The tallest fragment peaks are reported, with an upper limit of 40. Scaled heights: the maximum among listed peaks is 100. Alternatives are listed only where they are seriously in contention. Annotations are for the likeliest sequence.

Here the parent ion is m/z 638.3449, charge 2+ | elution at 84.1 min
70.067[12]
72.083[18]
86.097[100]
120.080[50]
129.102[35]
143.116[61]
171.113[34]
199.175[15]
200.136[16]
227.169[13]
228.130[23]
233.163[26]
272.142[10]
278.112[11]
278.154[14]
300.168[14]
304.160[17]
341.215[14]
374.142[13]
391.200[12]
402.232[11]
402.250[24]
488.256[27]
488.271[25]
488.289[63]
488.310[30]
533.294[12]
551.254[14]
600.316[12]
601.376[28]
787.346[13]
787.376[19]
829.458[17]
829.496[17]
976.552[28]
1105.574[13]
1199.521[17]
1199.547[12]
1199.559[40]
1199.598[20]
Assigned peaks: {"278.154": "y2+", "488.289": "y4+", "601.376": "y5+", "829.496": "y7+", "976.552": "y8+", "1105.574": "y9+", "171.113": "b2+", "129.102": "y1-H2O+", "143.116": "a2+", "70.067": "Imm-P", "86.097": "Imm-L/I", "120.080": "Imm-F"}
Plausible peptides:
#1 GIEFDLLPLMK (99%)
Modifications: none
Formula: C60H98N12O16S
Calculated monoisotopic mass: 1274.6944 Da
Explained intensity: 48%
Organism: Limosilactobacillus reuteri

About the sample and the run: Digestion was done with trypsin. Spectra from TripleTOF 5600.